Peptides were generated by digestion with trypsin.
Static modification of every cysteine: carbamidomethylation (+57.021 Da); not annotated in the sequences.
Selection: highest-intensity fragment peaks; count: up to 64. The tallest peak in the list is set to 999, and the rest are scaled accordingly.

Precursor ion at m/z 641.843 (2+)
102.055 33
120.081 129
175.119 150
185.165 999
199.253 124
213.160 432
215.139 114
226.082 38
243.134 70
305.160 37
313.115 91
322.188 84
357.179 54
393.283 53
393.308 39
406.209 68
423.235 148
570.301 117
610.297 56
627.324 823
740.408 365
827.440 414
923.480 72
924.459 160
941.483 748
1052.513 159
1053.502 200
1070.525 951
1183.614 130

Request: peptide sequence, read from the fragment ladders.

A neutral mass of 1281.671 Da follows from the precursor at m/z 641.843 with charge 2+.

y ladder from the C-terminus, baseline water + proton = 19.018:
y1 175.119: +156.101 = R
y2 322.188: +147.069 = F
y3 423.235: +101.047 = T
y4 570.301: +147.066 = F
y5 627.324: +57.023 = G
y6 740.408: +113.084 = L/I
y7 827.440: +87.032 = S
y8 941.483: +114.043 = N
y9 1070.525: +129.042 = E
y10 1183.614: +113.089 = L/I
Intact peptide (MH+) less the final y ion: 99.06 = V

Peptide matched to the spectrum: VLENSLGFTFR, computed mass 1281.672 Da. Note that the steps do not separate L from I.

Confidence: 99%
Annotated peaks:
102.055 imm. E
120.081 imm. F
175.119 y1
185.165 a2
213.160 b2
215.139 internal-LE-CO
243.134 internal-LE
305.160 y2-NH3
322.188 y2
357.179 internal-LEN
406.209 y3-NH3
423.235 y3
570.301 y4
610.297 y5-NH3
627.324 y5
740.408 y6
827.440 y7
923.480 y8-H2O
924.459 y8-NH3
941.483 y8
1052.513 y9-H2O
1053.502 y9-NH3
1070.525 y9
1183.614 y10